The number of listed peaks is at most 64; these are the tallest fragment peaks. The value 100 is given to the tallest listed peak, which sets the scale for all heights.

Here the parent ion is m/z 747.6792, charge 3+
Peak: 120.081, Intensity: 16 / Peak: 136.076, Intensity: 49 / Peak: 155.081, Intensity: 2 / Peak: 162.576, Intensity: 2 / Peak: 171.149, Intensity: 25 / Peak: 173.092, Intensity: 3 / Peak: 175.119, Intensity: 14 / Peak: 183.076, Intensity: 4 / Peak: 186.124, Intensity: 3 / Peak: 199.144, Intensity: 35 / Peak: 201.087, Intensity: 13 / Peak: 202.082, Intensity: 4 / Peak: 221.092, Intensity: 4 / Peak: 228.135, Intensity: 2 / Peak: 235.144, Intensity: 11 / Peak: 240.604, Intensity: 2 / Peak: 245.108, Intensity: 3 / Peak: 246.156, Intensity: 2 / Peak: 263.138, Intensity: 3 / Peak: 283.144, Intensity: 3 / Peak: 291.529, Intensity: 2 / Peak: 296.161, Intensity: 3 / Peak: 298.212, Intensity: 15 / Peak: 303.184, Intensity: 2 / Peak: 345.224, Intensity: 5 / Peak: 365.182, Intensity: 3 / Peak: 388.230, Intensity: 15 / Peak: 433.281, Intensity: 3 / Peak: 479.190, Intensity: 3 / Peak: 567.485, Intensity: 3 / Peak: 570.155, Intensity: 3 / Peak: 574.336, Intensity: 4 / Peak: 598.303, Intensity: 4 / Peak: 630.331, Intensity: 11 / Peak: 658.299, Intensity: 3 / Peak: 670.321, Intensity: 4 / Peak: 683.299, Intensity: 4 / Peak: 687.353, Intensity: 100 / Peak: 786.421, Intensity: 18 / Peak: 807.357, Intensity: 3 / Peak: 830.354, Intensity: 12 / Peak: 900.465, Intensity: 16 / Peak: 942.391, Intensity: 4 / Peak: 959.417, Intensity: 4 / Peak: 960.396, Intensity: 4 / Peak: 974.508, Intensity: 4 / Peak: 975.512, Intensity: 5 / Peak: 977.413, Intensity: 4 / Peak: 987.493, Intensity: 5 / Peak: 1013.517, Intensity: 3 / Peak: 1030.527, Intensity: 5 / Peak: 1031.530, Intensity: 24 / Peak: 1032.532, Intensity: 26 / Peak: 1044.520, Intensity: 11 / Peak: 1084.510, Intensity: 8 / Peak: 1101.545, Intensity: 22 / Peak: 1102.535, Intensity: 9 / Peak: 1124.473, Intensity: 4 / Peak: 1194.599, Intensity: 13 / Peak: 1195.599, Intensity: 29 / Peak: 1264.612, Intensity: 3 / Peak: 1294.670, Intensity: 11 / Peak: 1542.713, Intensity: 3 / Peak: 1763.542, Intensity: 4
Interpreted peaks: y1 +R (175.119) | y4 +GGV (388.230) | y6 +NQ (630.331) | y7 +G (687.353) | y8 +V (786.421) | y9 +N (900.465) | y10 +S (987.493) | y11 +G (1044.520) | y12 +G (1101.545) | y13 +Y (1264.612) | b2 +EA (201.087) | b8 (830.354) | b9 +F (977.413) | y7-NH3 (670.321) | y12-NH3 (1084.510) | b2-H2O (183.076) | b3-H2O (296.161) | b7-H2O (683.299) | b9-H2O (959.417) | b9-NH3 (960.396) | a2 (173.092) | int. NS (202.082) | int. YG (221.092) | int. LN (228.135) | F immonium (120.081) | Y immonium (136.076)
Matches:
#1 EALNSDAEFYGGSNVGNQGGVR (0.99)
Molecular formula: C93H141N29O36
Calculated mass: 2240.0094 Da
Mass error: +2.8 ppm
Matched intensity: 55%
Cleavages seen: 12 of 21
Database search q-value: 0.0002
Protein match: 1,4-alpha-glucan branching enzyme GlgB (glgB, A0A2K8U232)
Organism: Candidatus Thiodictyon
Precursor neutral mass: 2240.016 Da

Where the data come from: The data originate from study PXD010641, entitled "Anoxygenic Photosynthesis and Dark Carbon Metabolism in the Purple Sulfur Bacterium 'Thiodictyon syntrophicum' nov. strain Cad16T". Species: Candidatus Thiodictyon syntrophicum str. Cad16. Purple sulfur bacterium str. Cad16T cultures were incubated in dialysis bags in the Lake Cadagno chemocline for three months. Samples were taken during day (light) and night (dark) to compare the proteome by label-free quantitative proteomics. The sample: strain: Cad16T; genome: GCA_002813775.1; material: cells from in situ dialysis bag culture; medium: autotrophic Pfennig's medium II; setting: Lake Cadagno chemocline, in situ. Proteolysis: trypsin. Instrument: Q Exactive (fragmentation by HCD).